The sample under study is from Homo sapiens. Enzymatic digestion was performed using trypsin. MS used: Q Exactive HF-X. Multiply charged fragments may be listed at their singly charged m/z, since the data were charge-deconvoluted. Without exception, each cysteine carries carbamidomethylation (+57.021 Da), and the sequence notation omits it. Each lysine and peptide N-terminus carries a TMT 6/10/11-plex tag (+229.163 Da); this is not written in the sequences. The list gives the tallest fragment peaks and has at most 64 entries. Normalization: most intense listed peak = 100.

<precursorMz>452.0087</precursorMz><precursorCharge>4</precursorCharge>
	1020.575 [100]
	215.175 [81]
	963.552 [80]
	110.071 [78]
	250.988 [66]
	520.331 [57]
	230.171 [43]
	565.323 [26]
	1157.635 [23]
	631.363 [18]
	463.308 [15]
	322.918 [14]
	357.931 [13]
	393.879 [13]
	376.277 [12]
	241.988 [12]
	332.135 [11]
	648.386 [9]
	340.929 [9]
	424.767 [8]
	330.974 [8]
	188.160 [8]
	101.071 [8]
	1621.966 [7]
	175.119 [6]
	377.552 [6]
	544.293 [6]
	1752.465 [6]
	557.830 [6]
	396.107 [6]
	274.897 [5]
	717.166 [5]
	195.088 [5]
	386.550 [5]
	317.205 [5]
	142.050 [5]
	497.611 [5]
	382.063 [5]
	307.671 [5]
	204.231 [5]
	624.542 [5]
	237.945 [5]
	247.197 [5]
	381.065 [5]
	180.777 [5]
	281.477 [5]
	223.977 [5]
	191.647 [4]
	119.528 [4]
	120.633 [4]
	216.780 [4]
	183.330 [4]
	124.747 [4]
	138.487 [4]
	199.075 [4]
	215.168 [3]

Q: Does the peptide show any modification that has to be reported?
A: The answer is no.

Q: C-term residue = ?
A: K = lysine.

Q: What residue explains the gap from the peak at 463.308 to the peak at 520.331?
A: The spacing comes out at 57.023. That corresponds to glycine (G), residue mass 57.021.

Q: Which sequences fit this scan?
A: SSSKDGHQGSK, probability 0.99

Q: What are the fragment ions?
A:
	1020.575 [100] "b6"
	215.175 [81] "?"
	963.552 [80] "b5"
	110.071 [78] "immonium H"
	250.988 [66] "?"
	520.331 [57] "y3"
	230.171 [43] "intact tag"
	565.323 [26] "?"
	1157.635 [23] "b7"
	631.363 [18] "y4-NH3"
	463.308 [15] "y2"
	322.918 [14] "?"
	357.931 [13] "?"
	393.879 [13] "?"
	376.277 [12] "y1"
	241.988 [12] "?"
	332.135 [11] "?"
	648.386 [9] "y4"
	340.929 [9] "?"
	424.767 [8] "b4++"
	330.974 [8] "?"
	188.160 [8] "?"
	101.071 [8] "immonium Q"
	1621.966 [7] "?"
	175.119 [6] "?"
	377.552 [6] "?"
	544.293 [6] "?"
	1752.465 [6] "?"
	557.830 [6] "?"
	396.107 [6] "?"
	274.897 [5] "?"
	717.166 [5] "?"
	195.088 [5] "int GH"
	386.550 [5] "b7+++"
	317.205 [5] "b1"
	142.050 [5] "?"
	497.611 [5] "?"
	382.063 [5] "?"
	307.671 [5] "?"
	204.231 [5] "?"
	624.542 [5] "?"
	237.945 [5] "?"
	247.197 [5] "?"
	381.065 [5] "?"
	180.777 [5] "?"
	281.477 [5] "?"
	223.977 [5] "?"
	191.647 [4] "?"
	119.528 [4] "?"
	120.633 [4] "?"
	216.780 [4] "?"
	183.330 [4] "?"
	124.747 [4] "?"
	138.487 [4] "?"
	199.075 [4] "?"
	215.168 [3] "?"